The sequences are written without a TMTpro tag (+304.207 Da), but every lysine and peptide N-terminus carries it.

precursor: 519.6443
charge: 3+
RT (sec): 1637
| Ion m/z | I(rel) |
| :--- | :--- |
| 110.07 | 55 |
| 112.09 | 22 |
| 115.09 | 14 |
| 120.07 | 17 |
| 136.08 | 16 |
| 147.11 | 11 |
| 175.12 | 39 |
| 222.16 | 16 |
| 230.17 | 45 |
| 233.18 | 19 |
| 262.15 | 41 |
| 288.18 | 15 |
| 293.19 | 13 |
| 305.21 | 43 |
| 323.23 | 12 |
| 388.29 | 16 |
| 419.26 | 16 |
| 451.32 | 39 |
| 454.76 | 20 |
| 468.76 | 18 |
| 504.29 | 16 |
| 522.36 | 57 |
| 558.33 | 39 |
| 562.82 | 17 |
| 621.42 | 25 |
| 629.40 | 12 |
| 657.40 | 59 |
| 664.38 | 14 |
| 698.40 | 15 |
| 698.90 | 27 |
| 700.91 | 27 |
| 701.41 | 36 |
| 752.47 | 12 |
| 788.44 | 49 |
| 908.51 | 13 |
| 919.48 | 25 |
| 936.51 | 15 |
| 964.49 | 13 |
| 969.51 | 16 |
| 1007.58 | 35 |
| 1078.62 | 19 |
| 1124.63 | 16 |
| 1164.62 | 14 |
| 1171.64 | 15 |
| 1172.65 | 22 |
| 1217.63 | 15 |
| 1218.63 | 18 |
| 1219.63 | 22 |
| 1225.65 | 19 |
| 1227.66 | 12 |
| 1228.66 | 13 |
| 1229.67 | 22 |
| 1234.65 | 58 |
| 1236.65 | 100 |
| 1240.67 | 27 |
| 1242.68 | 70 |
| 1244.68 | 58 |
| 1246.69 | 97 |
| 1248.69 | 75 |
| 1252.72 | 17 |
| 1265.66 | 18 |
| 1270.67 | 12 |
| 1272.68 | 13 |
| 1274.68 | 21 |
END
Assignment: NRVMMVAK
P(correct): 99%
Other contenders: none
Elemental formula: C55[13C]14H123N15[15N]4O16S2 | Theoretical neutral mass: 1555.9188 Da | Error: -4.9 ppm | Cleavages seen: 6 of 7 | Observed mass: 1555.911 Da | Residues the ladder does not order: V3-M4
Fragment matches:
imm R-NH3 112.09
b2²⁺ 288.18
cleaved tag 305.21
b1 419.26
y1 451.32
b5²⁺ 468.76
y2 522.36
b2-NH3 558.33
y3 621.42
b3-NH3 657.40
y4 752.47
b4-NH3 788.44
a5 908.51
b5-NH3 919.48
b5 936.51

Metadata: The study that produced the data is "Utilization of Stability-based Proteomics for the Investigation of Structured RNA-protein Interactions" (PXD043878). Species of origin: Homo sapiens. LNCaP nuclear lysates treated with RNA ligands; SPROX, TPP or triple helix pulldown; iFASP digestion, TMT 16-plex labelling, offline C18 cleanup; LC-MS/MS on Orbitrap Exploris 480. The protein sample was treated with trypsin for digestion. Fragmentation by HCD; spectra measured on Orbitrap Exploris 480.